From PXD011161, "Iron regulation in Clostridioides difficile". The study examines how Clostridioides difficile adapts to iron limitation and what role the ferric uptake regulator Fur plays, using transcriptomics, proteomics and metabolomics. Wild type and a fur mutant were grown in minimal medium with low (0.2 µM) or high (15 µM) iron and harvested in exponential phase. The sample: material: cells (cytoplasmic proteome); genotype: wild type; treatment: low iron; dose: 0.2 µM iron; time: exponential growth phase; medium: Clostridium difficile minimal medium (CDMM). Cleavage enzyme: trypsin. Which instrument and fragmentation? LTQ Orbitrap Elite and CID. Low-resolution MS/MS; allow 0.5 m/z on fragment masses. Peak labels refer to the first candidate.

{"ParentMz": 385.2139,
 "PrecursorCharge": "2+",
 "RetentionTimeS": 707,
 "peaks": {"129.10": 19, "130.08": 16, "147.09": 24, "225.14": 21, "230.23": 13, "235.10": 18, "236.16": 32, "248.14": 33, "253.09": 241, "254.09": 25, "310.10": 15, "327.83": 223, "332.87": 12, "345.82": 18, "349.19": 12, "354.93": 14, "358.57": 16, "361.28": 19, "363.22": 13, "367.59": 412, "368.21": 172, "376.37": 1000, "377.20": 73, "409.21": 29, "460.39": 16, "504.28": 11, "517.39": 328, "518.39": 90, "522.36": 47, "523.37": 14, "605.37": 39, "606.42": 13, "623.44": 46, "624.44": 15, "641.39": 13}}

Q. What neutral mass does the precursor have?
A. The value is 768.413 Da, the product of (m/z − 1.00728) and 2.

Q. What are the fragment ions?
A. {"y1": 147.09, "a2": 225.14, "b2-NH3": 236.16, "y2": 248.14, "b2": 253.09, "y6^2+": 327.83, "precursor-H2O^2+": 376.37, "b4": 409.21, "y5": 517.39, "y5 M+1": 518.39, "b5": 522.36, "b5 M+1": 523.37, "b6-H2O": 605.37, "b6-H2O M+1": 606.42, "b6": 623.44, "b6 M+1": 624.44}

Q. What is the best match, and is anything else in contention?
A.
- DHGVITK, 99%

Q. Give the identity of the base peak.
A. m/z 376.37 is assigned as precursor-H2O^2+, that is, the whole peptide after loss of water.

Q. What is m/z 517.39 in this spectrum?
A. The annotation at m/z 517.39 is y5, which stands for the last 5 residues (GVITK), charge 1+.

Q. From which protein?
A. Magnesium-transporting ATPase, P-type 1 (mgtA_1, A0AAX3GZ15), residues 559 to 565; the same sequence is also encoded elsewhere (other genes: 1).

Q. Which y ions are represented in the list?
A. y1, y2, y5 and y6.